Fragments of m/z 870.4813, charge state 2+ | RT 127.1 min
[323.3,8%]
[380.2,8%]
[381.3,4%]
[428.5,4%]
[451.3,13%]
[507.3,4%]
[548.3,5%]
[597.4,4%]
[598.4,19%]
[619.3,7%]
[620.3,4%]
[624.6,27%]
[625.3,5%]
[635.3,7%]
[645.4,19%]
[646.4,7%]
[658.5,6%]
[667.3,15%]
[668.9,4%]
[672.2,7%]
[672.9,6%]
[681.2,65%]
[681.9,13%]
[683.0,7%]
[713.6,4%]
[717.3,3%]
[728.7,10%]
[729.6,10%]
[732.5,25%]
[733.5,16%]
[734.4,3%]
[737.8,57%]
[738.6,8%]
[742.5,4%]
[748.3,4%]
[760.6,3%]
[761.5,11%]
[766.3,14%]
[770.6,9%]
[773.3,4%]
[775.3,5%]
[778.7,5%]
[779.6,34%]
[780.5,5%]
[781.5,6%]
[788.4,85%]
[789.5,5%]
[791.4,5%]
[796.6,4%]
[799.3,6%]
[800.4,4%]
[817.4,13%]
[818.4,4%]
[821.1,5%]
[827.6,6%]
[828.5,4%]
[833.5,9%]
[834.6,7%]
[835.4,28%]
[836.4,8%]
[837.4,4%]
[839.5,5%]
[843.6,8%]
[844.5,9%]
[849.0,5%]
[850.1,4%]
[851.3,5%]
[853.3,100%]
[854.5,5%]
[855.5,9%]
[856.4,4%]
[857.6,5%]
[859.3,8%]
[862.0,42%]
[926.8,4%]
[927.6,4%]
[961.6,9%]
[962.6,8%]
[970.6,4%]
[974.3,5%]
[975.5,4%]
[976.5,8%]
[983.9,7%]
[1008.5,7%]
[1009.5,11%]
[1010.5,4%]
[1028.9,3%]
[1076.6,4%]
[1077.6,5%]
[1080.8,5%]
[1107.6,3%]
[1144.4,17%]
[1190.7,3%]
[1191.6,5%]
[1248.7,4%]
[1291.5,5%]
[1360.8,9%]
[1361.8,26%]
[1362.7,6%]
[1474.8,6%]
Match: (tmtpro)-SNLLTQDNGILTF
Estimated confidence: leaning, 65%
Close rivals: other, doubtful, 35%
Explained peaks:
mz,ion
380.2,y3
779.6,y7
1008.5,y9
619.3,b3
732.5,b4
833.5,b5
961.6,b6
1076.6,b7
1190.7,b8
1360.8,b10
761.5,y7-H2O
733.5,b4 isotope
780.5,y7 isotope

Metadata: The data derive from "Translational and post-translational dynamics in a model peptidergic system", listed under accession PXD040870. Taxon: Rattus norvegicus. Recorded for this sample: strain: Sprague Dawley; material: supraoptic nucleus (neuronal cell bodies); group: treatments mixed within TMT plex: control and 48 h water deprivation; fraction: 12. The protease here was trypsin. The instrument in this experiment was Orbitrap Fusion Lumos; ions were fragmented by CID. Low-resolution MS/MS; allow 0.5 m/z on fragment masses.